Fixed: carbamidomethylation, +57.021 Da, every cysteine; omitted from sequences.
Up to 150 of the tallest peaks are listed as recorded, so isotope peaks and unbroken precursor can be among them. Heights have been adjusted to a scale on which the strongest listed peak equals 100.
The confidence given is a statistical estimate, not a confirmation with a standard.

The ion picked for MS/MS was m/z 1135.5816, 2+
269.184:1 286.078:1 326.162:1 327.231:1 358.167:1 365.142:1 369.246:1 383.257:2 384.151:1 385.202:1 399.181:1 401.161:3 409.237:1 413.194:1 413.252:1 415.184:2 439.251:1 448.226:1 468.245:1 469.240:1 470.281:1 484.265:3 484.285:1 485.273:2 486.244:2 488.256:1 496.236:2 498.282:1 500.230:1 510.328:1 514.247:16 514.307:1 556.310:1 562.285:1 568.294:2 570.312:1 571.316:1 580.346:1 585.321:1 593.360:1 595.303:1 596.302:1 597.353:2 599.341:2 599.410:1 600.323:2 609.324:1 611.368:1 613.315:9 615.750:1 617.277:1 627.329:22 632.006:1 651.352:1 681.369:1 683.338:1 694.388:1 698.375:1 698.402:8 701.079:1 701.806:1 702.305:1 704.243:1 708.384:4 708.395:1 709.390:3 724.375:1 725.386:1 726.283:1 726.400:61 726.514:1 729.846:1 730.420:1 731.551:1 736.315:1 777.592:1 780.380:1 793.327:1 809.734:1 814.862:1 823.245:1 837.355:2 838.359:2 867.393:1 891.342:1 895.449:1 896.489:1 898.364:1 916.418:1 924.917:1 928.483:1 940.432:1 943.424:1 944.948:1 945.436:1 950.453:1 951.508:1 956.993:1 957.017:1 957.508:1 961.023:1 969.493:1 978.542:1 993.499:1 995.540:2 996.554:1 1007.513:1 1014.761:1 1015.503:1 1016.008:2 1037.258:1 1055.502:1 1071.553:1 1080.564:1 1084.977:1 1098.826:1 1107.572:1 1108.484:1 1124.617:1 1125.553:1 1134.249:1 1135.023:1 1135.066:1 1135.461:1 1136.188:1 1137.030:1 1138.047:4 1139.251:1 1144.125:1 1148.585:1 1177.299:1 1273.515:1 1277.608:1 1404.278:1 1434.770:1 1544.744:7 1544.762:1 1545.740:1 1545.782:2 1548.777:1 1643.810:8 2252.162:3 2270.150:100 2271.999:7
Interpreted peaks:
448.226 y3+ +CLR
736.315 y5+ +CQ
837.355 y6+ +T
950.453 y7+ +I
1544.744 y13+
1643.810 y14+ +V
928.483 y16++ +VI
956.993 y17++ +G
415.184 b4+
514.247 b5+ +V
627.329 b6+ +I
726.400 b7+ +V
995.540 b10+ +PAT
496.236 b5-H2O+
609.324 b6-H2O+
708.395 b7-H2O+
698.402 a7+
369.246 internal-GVIV
401.161 internal-EDGV
439.251 internal-EPVI
595.303 internal-PATEPV
596.302 internal-PATEPV M+1
838.359 y6+ M+1
1545.740 y13+ M+1
Ranked matches:
#1 IEDGVIVPATEPVITCQCLR 0.90
Modifications: only the fixed ones
Elemental formula: C97H164N26O32S2
Calculated mass: 2269.1446 Da
Explained intensity: 40%
Bond coverage: 10 of 19
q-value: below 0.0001

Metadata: Digested with trypsin.